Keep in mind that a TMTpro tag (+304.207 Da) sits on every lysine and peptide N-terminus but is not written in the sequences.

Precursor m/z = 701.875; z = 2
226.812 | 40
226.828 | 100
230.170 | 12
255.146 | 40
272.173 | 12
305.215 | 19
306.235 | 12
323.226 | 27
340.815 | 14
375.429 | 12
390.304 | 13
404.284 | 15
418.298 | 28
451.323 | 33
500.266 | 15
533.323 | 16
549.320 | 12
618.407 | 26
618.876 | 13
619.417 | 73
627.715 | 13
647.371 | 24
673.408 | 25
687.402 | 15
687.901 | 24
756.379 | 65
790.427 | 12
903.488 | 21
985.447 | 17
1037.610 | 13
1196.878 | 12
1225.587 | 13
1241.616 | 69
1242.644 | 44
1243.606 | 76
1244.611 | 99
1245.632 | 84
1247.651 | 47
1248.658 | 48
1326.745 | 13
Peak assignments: 272.173 is y2+ +PR | 500.266 is y4+ +PM | 756.379 is y7+ +ANA | 985.447 is y9+ +ND | 418.298 is b1+ +I | 647.371 is b3+ +ND | 903.488 is b6+ +ANA | 255.146 is y2-NH3+ | 390.304 is a1+ | 305.215 is tag ion
Ranking:
- INDANAPMPR | 0.90
Explained intensity: 20%
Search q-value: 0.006
Source protein: Cytochrome c domain-containing protein (Bd2529, Q6MK81)
Protein's organism: Bdellovibrio bacteriovorus
Precursor neutral mass: 1401.735 Da
Residues whose order the peaks leave open: N2-D3, A4-A6, P7-M8, P9-R10

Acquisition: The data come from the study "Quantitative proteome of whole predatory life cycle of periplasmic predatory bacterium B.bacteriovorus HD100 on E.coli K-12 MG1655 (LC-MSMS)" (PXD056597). The sample originates from Bdellovibrio bacteriovorus HD100. The sample: strain: HD100 and K-12 MG1655; material: cell pellet; genotype: wild type; medium: Ca/HEPES buffer. Cleaved with trypsin. Measured on Orbitrap Fusion Lumos.